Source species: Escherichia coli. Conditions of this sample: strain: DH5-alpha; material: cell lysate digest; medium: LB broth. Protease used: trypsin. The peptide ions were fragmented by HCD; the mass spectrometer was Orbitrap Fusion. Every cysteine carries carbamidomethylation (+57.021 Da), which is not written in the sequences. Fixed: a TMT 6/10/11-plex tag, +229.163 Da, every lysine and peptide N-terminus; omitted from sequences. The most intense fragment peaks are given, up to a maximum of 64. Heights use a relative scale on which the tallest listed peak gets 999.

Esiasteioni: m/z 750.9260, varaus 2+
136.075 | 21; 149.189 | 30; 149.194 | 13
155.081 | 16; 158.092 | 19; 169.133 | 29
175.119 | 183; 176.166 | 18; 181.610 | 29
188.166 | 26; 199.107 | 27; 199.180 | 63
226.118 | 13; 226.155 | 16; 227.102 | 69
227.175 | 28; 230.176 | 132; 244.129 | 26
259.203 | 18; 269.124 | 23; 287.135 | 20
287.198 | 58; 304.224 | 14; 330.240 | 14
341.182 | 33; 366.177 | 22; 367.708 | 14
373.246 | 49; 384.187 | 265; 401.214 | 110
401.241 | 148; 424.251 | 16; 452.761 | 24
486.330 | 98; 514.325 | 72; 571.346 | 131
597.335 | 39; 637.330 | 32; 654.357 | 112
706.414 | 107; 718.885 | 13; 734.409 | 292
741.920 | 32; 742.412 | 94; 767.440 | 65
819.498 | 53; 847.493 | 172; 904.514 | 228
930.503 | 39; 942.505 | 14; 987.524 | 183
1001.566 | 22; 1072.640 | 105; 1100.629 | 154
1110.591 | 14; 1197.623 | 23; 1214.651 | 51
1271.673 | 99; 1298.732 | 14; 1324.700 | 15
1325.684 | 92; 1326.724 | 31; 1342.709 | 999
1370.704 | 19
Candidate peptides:
1. GNIGYIGPVPER	very high, 99%
Modifications: only the fixed ones | Explained intensity: 48% | Cleavages seen: 9 of 11 | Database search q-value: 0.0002 | Observed mass: 1499.837 Da | Order taken from the database: N2-I3, P10-E11
Peaks accounted for:
136.075 | 21 <imm. Y>; 149.189 | 30 <n/a>; 149.194 | 13 <n/a>
155.081 | 16 <int(GP)>; 158.092 | 19 <y1-NH3>; 169.133 | 29 <n/a>
175.119 | 183 <y1>; 176.166 | 18 <n/a>; 181.610 | 29 <n/a>
188.166 | 26 <n/a>; 199.107 | 27 <int(PE-CO)>; 199.180 | 63 <n/a>
226.118 | 13 <n/a>; 226.155 | 16 <n/a>; 227.102 | 69 <int(PE)>
227.175 | 28 <n/a>; 230.176 | 132 <n/a>; 244.129 | 26 <n/a>
259.203 | 18 <n/a>; 269.124 | 23 <n/a>; 287.135 | 20 <y2-NH3>
287.198 | 58 <n/a>; 304.224 | 14 <n/a>; 330.240 | 14 <n/a>
341.182 | 33 <n/a>; 366.177 | 22 <n/a>; 367.708 | 14 <n/a>
373.246 | 49 <n/a>; 384.187 | 265 <y3-NH3>; 401.214 | 110 <y3>
401.241 | 148 <n/a>; 424.251 | 16 <n/a>; 452.761 | 24 <n/a>
486.330 | 98 <n/a>; 514.325 | 72 <n/a>; 571.346 | 131 <n/a>
597.335 | 39 <y5>; 637.330 | 32 <y6-NH3>; 654.357 | 112 <y6>
706.414 | 107 <n/a>; 718.885 | 13 <n/a>; 734.409 | 292 <b5>
741.920 | 32 <parent-H2O++>; 742.412 | 94 <parent-NH3++>; 767.440 | 65 <y7>
819.498 | 53 <n/a>; 847.493 | 172 <b6>; 904.514 | 228 <b7>
930.503 | 39 <y8>; 942.505 | 14 <n/a>; 987.524 | 183 <y9>
1001.566 | 22 <b8>; 1072.640 | 105 <a9>; 1100.629 | 154 <b9>
1110.591 | 14 <n/a>; 1197.623 | 23 <y11-NH3>; 1214.651 | 51 <y11>
1271.673 | 99 <n/a>; 1298.732 | 14 <a11>; 1324.700 | 15 <n/a>
1325.684 | 92 <n/a>; 1326.724 | 31 <b11>; 1342.709 | 999 <n/a>
1370.704 | 19 <n/a>